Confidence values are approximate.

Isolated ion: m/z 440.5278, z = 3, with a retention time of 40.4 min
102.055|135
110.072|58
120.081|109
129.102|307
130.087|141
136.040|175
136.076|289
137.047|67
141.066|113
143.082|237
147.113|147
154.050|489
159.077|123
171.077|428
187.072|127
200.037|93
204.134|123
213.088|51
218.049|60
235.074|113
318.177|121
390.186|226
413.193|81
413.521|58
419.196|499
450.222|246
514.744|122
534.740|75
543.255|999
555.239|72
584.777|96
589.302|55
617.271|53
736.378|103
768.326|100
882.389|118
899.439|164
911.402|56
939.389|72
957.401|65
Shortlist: {"SM(ox)GEYFRDNGK": "99%"}
Modified residues: oxidation on M2
Elemental formula: C55H82N16O20S
Theoretical neutral mass: 1318.5612 Da
Precursor error: +0.3 ppm
Explained intensity: 65%
Bonds covered: 8 of 10
Protein match: ATP synthase F(1) complex subunit alpha, mitochondrial (ATP5F1A, P25705)
Protein positions: 295-305
Organism: Homo sapiens
Residues the ladder does not order: S1-M2, R7-D8
Annotation:
102.055|135 immonium E
110.072|58 ?
120.081|109 immonium F
129.102|307 y_1-H2O
130.087|141 y_1-NH3
136.040|175 ?
136.076|289 immonium Y
137.047|67 ?
141.066|113 ?
143.082|237 ?
147.113|147 y_1
154.050|489 ?
159.077|123 internal GE-CO
171.077|428 b_2-CH4SO
187.072|127 internal GE
200.037|93 ?
204.134|123 y_2
213.088|51 ?
218.049|60 ?
235.074|113 b_2
318.177|121 y_3
390.186|226 ?
413.193|81 ?
413.521|58 ?
419.196|499 prec-CH4SO 3+
450.222|246 y_7 2+
514.744|122 y_8 2+
534.740|75 y_9-NH3 2+
543.255|999 y_9 2+
555.239|72 ?
584.777|96 ?
589.302|55 y_5
617.271|53 ?
736.378|103 y_6
768.326|100 ?
882.389|118 ?
899.439|164 y_7
911.402|56 ?
939.389|72 ?
957.401|65 ?

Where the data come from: The material is from Homo sapiens. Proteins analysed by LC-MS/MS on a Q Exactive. The technique used to fragment the peptides was HCD.